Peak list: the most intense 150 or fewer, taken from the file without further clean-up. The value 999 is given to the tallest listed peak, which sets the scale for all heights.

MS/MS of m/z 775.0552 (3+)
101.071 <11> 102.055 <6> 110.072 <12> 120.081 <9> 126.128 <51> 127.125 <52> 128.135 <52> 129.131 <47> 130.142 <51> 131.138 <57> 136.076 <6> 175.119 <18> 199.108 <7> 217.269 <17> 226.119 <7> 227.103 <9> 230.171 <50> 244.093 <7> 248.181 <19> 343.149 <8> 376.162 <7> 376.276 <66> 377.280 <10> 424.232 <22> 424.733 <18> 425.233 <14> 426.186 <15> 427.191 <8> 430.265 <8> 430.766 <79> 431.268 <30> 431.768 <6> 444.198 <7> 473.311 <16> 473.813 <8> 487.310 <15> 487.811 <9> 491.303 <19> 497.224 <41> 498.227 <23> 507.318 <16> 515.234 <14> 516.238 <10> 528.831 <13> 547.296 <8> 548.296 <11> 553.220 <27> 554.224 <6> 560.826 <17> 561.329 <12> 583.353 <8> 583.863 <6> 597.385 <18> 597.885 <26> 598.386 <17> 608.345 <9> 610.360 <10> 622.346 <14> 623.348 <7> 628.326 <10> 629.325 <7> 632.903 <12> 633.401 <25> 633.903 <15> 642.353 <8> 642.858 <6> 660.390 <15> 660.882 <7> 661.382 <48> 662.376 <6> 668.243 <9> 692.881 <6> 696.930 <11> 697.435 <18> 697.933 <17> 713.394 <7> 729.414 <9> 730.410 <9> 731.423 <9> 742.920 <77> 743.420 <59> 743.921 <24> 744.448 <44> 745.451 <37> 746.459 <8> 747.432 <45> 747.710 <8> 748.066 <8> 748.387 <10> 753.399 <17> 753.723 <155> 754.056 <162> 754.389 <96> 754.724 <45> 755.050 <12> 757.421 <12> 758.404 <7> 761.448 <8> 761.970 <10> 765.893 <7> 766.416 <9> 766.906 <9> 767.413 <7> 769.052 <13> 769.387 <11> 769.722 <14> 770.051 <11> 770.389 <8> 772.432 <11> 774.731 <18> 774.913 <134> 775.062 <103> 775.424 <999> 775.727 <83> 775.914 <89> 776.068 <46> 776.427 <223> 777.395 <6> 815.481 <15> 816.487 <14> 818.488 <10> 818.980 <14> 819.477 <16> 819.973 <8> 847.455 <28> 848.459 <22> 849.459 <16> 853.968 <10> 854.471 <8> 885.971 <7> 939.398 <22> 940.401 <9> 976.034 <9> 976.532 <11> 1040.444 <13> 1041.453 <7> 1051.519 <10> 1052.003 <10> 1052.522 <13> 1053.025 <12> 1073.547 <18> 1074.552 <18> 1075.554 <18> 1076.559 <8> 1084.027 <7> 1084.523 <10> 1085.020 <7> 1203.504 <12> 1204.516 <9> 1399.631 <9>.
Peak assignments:
mz,ion
126.128,tag reporter
127.125,tag reporter
128.135,tag reporter
129.131,tag reporter
130.142,tag reporter
131.138,tag reporter
136.076,immonium Y
175.119,y1
230.171,intact tag
376.162,y2-NH3
430.766,b4++
431.268,b4++ isotope
431.768,b4++ 2nd isotope
487.310,b5++
487.811,b5++ isotope
553.220,y3
554.224,y3 isotope
560.826,b6++
561.329,b6++ isotope
642.353,b7++
642.858,b7++ isotope
668.243,y4
692.881,b8++
753.723,p-CH4SO+++
754.056,p-CH4SO+++ isotope
754.389,p-CH4SO+++ 2nd isotope
754.724,p-CH4SO+++ 3rd isotope
769.052,p-H2O+++
769.387,p-H2O+++ isotope
769.722,p-H2O+++ 2nd isotope
770.051,p-H2O+++ 3rd isotope
885.971,b12++
939.398,y7
940.401,y7 isotope
1040.444,y8
1041.453,y8 isotope
1203.504,y9
1204.516,y9 isotope
1399.631,y11-CH4SO
Peptide call: (+229.16)-K(+229.16)GTDIM(+15.99)YTGTLDC(+57.02)W(+31.99)R (good)
PTMs: a TMT 6/10/11-plex tag on the N-terminus, a TMT 6/10/11-plex tag on K1, oxidation on M6, carbamidomethylation on C13 and dioxidation on W14 | Calculated monoisotopic mass: 2322.1390 Da | Precursor mass error: +2.1 ppm | Intensity explained: 27% | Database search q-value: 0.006 | Neutral mass: 2322.144 Da | Residues the ladder does not order: K1-D4, G9-L11, C13-W14

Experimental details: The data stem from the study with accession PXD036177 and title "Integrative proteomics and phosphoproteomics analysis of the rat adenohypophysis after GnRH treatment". This sample is of Rattus norvegicus origin. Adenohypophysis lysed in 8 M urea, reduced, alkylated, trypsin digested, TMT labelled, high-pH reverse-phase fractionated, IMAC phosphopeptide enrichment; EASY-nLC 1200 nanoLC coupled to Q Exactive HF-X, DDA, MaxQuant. Experimental condition: material: adenohypophysis; multiplexed conditions: negative control and GnRH (gonadorelin) treated. The peptides come from proteins digested with trypsin. Peptides were fragmented with HCD.